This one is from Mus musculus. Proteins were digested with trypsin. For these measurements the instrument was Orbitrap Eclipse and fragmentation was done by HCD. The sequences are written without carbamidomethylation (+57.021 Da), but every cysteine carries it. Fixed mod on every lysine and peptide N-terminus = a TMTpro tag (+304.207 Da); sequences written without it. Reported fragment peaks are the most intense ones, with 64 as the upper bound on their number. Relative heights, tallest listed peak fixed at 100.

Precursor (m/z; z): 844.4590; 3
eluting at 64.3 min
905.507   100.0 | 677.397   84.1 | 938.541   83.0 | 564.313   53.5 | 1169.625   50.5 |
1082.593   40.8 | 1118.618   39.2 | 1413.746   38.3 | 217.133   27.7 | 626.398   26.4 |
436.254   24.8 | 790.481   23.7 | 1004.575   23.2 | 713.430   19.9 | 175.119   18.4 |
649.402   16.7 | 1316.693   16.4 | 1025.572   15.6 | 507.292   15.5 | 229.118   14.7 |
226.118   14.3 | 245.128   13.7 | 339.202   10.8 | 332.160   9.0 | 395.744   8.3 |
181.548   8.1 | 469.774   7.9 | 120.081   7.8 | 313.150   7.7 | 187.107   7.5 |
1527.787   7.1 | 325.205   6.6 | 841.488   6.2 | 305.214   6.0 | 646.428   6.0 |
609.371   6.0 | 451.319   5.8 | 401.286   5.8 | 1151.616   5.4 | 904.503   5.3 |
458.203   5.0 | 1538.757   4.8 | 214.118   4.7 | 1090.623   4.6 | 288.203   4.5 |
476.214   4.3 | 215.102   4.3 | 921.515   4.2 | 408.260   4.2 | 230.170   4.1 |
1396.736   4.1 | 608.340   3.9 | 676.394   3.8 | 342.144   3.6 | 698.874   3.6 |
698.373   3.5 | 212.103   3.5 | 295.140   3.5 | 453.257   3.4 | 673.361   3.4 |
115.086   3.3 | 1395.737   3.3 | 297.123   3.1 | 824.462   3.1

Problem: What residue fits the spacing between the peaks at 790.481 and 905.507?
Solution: The gap amounts to 115.026; the matching residue is aspartate (D) at residue mass 115.027.

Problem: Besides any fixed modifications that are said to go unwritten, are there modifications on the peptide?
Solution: None.

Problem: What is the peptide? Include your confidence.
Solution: MAGILDVNPFSGSPQSPQLIR, 0.99

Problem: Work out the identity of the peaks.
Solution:
y(1) 175.12
y(2) 288.20
y(3) 401.29
y(5) 626.40
y(6) 713.43
y(7) 841.49
y(8) 938.54
y(8)^2 469.77
y(9) 1025.57
y(10) 1082.59
y(11) 1169.63
y(12) 1316.69
y(13) 1413.75
y(14) 1527.79
b(1) 436.25
b(2) 507.29
b(3) 564.31
b(4) 677.40
b(5) 790.48
b(6) 905.51
b(7) 1004.58
b(8) 1118.62
y(5)-NH3 609.37
y(7)-NH3 824.46
y(8)-NH3 921.52
y(11)-H2O 1151.62
y(13)-H2O 1395.74
y(13)-H2O^2 698.37
a(1) 408.26
a(4) 649.40
a(8) 1090.62
DV-CO internal 187.11
NP internal 212.10
VN internal 214.12
DV internal 215.10
PF-CO internal 217.13
PQ internal 226.12
LD internal 229.12
PF internal 245.13
SPQ-H2O internal 295.14
SPQ internal 313.15
PFS internal 332.16
PQL internal 339.20
PFSGS internal 476.21
imm. F 120.08
cleaved tag 305.21
y(13)-H2O^2 13C 698.87
y(13)-H2O 13C 1396.74

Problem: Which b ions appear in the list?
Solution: b1, b2, b3, b4, b5, b6, b7 and b8.